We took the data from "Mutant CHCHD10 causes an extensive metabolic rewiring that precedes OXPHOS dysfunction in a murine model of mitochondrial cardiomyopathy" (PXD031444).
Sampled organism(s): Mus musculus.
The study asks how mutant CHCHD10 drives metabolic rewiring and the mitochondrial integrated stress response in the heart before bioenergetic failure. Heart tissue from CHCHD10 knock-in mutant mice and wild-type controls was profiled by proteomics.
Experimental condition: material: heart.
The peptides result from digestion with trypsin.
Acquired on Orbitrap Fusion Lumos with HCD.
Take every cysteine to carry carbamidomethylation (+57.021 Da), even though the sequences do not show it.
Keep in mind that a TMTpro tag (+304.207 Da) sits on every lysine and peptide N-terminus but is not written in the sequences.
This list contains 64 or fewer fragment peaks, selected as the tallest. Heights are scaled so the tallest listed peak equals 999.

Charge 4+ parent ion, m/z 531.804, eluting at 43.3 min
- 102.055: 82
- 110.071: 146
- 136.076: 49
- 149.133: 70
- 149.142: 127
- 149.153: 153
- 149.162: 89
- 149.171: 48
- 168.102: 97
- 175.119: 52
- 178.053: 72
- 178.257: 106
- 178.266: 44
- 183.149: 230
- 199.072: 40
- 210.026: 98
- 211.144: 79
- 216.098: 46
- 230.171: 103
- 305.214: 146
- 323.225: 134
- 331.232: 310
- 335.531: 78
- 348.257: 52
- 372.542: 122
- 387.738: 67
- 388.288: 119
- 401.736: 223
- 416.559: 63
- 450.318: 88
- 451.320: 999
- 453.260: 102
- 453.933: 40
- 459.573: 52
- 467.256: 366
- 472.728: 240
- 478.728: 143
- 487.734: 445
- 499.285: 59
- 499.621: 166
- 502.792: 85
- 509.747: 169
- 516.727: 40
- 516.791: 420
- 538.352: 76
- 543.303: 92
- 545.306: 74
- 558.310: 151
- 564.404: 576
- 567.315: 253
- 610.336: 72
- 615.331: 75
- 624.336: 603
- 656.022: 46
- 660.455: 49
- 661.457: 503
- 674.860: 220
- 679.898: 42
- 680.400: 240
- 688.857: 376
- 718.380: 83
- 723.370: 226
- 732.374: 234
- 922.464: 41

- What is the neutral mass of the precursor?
  Result 2123.187 Da; calc: (m/z − 1.00728) × 4.

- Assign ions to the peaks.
  451.320 (y1), 564.404 (y2), 661.457 (y3), 331.232 (y3^2+), 401.736 (b4^2+), 467.256 (b5^2+), 516.791 (b6^2+), 567.315 (b7^2+), 624.336 (b8^2+), 416.559 (b8^3+), 688.857 (b9^2+), 459.573 (b9^3+), 732.374 (b10^2+), 558.310 (b7-H2O^2+), 615.331 (b8-H2O^2+), 723.370 (b10-H2O^2+), 183.149 (int. PL-CO), 211.144 (int. PL), 216.098 (int. TN), 102.055 (imm(E)), 110.071 (imm(H)), 305.214 (whole tag)

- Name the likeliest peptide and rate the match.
  RGFHMVTNESPLK (99%)

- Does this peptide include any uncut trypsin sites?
  missed=1; after R1.